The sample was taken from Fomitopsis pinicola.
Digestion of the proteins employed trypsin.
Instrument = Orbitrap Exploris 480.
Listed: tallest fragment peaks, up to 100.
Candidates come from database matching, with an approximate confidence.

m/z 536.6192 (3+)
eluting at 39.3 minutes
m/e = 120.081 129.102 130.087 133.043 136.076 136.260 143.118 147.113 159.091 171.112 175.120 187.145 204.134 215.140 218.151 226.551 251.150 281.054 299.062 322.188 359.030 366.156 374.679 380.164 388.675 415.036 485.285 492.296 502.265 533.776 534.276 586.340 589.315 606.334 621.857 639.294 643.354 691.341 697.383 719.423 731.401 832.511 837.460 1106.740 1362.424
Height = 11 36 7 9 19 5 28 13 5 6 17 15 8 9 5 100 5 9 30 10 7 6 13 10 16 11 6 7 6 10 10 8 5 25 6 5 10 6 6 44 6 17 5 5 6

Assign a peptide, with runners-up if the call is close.
1) NNHTATHILNFGLR (confidence 99%)

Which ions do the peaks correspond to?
{"120.081": "Imm-F", "175.120": "y1+", "366.156": "b3+", "380.164": "b7-NH3++", "388.675": "b7++", "485.285": "y8++", "492.296": "y4+", "589.315": "y5-NH3+", "606.334": "y5+", "621.857": "y11++", "639.294": "b6+", "719.423": "y6+", "832.511": "y7+"}